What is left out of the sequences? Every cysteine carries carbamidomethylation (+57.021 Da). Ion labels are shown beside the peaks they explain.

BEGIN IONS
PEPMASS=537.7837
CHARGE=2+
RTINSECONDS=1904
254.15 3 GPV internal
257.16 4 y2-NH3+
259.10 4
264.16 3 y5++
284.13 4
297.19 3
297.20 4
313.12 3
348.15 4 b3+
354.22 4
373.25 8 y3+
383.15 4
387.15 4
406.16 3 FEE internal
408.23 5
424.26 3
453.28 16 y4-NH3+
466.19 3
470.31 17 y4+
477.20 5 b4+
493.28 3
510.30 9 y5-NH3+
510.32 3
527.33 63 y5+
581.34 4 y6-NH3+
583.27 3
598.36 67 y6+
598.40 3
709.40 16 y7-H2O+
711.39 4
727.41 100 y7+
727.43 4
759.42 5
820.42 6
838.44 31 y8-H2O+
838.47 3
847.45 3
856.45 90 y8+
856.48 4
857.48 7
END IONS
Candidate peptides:
1. AFEEAGPVVR, 0.99
PTMs: none; Molecular formula: C48H75N13O15; Calculated monoisotopic mass: 1073.5506 Da; Mass error: +2.1 ppm; Stretches of unproven order: A1-F2, V8-R10

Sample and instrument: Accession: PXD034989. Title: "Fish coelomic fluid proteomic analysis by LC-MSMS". The study characterises the proteome of rainbow trout coelomic fluid and looks for proteins that explain why salmonid eggs stay viable after ovulation. Coelomic fluid from three salmonid species was compared with ovarian fluid from non-salmonid fishes. Rainbow trout coelomic fluid was also fractionated by gel filtration and anion exchange, and the fractions that preserved egg viability were analysed. For digestion, trypsin was used. Source instrument: timsTOF Pro.